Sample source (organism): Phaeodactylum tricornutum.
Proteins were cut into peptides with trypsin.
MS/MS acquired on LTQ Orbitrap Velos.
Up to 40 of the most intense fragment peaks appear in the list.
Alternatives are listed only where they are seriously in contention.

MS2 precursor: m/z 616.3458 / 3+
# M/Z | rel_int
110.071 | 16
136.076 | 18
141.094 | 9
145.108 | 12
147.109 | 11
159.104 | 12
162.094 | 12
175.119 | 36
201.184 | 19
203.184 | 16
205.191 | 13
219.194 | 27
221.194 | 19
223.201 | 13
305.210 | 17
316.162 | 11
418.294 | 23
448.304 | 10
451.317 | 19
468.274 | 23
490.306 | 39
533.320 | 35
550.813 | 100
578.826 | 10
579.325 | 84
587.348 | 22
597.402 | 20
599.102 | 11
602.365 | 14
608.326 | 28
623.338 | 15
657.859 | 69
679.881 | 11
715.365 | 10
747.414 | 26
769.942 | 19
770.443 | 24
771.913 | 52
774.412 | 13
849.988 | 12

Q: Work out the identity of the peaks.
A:
175.119,y1 +R
602.365,y5
774.412,y7 +GD
550.813,y10^2 +GLR
608.326,y11^2 +D
657.859,y12^2 +V
715.365,y13^2 +D
418.294,b1 +[iTRAQ8plex]-L
533.320,b2 +D
747.414,b4 +VD
623.338,b9^2
679.881,b10^2 +I
305.210,intact tag

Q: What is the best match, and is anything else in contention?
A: [iTRAQ8plex]-LDVDGLRGDIVTNR
Confidence: 0.99
Other contenders: -